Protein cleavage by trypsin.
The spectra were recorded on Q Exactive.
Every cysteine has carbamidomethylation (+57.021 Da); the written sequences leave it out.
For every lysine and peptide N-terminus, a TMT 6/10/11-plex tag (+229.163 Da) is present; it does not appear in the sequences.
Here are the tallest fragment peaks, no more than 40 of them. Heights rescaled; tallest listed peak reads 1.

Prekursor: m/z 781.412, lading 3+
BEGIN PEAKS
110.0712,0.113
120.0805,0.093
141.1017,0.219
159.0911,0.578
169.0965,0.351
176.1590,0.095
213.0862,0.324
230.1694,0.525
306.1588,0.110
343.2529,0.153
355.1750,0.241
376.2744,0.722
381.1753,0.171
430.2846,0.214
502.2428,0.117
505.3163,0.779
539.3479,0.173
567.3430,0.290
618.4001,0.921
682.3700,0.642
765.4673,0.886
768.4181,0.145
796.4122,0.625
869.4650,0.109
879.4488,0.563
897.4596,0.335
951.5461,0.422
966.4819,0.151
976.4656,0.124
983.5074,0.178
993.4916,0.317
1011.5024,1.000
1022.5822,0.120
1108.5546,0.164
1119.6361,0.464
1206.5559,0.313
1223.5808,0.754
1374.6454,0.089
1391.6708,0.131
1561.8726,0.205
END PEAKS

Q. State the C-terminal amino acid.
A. Lysine, i.e. K.

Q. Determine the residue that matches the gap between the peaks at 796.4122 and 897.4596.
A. Gap 101.0474: threonine (T), residue mass 101.0477.

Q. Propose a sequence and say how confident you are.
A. ISHDNTNPDPAWFLEK - 99%

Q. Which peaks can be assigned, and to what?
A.
* 376.2744 = y1
* 505.3163 = y2
* 618.4001 = y3
* 765.4673 = y4
* 951.5461 = y5
* 1022.5822 = y6
* 1119.6361 = y7
* 343.2529 = b1
* 430.2846 = b2
* 567.3430 = b3
* 682.3700 = b4
* 796.4122 = b5
* 897.4596 = b6
* 1011.5024 = b7
* 1108.5546 = b8
* 1223.5808 = b9
* 1391.6708 = b11
* 879.4488 = b6-H2O
* 993.4916 = b7-H2O
* 1206.5559 = b9-NH3
* 1374.6454 = b11-NH3
* 539.3479 = a3
* 768.4181 = a5
* 869.4650 = a6
* 983.5074 = a7
* 141.1017 = internal PA-CO
* 169.0965 = internal PA
* 213.0862 = internal PD
* 355.1750 = internal PAW
* 381.1753 = internal PDPA
* 502.2428 = internal PAWF
* 110.0712 = imm H
* 120.0805 = imm F
* 159.0911 = imm W
* 230.1694 = whole tag